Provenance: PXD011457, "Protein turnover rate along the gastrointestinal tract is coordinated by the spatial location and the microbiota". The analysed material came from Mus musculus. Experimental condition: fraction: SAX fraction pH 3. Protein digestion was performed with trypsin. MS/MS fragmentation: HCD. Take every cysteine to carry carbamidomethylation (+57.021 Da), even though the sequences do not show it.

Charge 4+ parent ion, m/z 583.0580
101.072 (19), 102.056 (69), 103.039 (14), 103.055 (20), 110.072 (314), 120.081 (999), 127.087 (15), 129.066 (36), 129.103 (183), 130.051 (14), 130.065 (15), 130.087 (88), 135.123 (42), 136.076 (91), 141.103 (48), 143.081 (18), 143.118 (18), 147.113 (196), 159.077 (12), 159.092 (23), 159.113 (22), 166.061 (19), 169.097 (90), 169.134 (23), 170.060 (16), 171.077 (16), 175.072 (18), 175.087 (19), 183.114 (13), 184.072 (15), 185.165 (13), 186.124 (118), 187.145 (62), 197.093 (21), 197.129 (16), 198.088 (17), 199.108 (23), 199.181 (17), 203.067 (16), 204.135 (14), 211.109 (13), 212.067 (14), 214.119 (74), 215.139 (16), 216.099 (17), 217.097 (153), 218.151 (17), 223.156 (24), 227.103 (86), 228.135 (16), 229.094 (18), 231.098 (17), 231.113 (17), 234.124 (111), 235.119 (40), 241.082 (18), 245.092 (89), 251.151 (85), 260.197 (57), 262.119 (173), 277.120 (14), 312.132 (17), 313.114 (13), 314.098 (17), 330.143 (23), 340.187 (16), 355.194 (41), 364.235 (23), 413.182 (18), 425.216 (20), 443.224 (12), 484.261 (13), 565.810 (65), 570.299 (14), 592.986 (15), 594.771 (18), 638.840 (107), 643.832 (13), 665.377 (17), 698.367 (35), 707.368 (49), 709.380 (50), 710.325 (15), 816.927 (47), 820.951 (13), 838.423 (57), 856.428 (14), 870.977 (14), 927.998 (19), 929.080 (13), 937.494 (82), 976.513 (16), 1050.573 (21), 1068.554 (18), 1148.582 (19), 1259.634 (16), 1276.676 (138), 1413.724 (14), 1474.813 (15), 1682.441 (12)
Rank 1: FNVNNTILHPEIVECRVFK [99%]
Mods: only the fixed ones
Calculated mass: 2328.2049 Da
Cleavages seen: 11 of 18
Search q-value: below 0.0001
Species: Mus musculus
Measured neutral mass: 2328.203 Da
Order not fixed by the main ion series: F1-N2, V3-N4, T6-L8, P10-E11, C15-R16, V17-F18
Ion assignments:
102.056	immonium E
110.072	immonium H
120.081	immonium F
129.103	y1-H2O
130.087	y1-NH3
147.113	y1
186.124	internal-NV-CO
187.145	internal-TI-CO
197.129	y3^2
198.088	internal-NT-H2O
199.108	internal-PE-CO
214.119	internal-NV
215.139	internal-TI
216.099	internal-NT
223.156	internal-LH-CO
227.103	internal-PE
229.094	internal-NN
234.124	a2
235.119	internal-HP
245.092	b2-NH3
251.151	internal-LH
262.119	b2
312.132	internal-NNT-H2O
330.143	internal-NNT
340.187	internal-PEI
355.194	y5^2
364.235	internal-ILH
443.224	internal-NNTI
638.840	y10^2
698.367	y11-H2O^2
707.368	y11^2
709.380	y5
838.423	y6
870.977	y14^2
927.998	y15^2
937.494	y7
976.513	y16-NH3^2
1050.573	y8
1259.634	y10-NH3
1276.676	y10
1413.724	y11